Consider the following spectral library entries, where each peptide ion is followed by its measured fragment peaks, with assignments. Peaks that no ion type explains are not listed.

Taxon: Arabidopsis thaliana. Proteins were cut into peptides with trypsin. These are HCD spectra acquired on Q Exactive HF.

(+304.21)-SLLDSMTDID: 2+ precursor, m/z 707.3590
• (104.053 63) immonium M
• (203.066 14) int(DS)
• (217.082 14) int(TD)
• (229.118 16) y2-H2O
• (247.129 14) y2
• (305.214 16) intact tag
• (392.245 18) b1
• (487.320 11) b2-H2O
• (505.329 59) b2
• (590.423 9) a3
• (600.404 9) b3-H2O
• (618.415 46) b3
• (733.440 100) b4
• (802.459 39) b5-H2O
• (820.471 85) b5
• (951.521 11) b6
• (1167.589 32) b8
How sure: very high

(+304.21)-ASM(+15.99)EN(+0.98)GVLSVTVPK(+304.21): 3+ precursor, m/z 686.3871
• (102.055 3) immonium E
• (173.129 4) int(LS-CO)
• (183.113 5) int(LS-H2O)
• (201.124 7) int(LS)
• (270.145 11) int(SVT-H2O)
• (274.690 9) y2^2
• (284.087 2) int(EN(+0.98)G-H2O)
• (288.155 3) int(SVT)
• (302.098 4) int(EN(+0.98)G)
• (305.214 8) intact tag
• (376.251 9) b1
• (451.320 22) y1
• (463.283 7) b2
• (548.373 100) y2
• (610.319 14) b3
• (647.440 5) y3
• (675.364 3) b4-CH4SO
• (739.361 15) b4
• (748.489 6) y4
• (790.389 4) b5-CH4SO
• (847.411 7) b6-CH4SO
• (854.387 6) b5
• (911.409 31) b6
• (946.479 6) b7-CH4SO
• (982.482 4) a7
• (992.466 2) b7-H2O
• (1010.477 20) b7
• (1059.568 3) b8-CH4SO
• (1123.561 4) b8
• (1192.580 3) b9-H2O
How sure: very high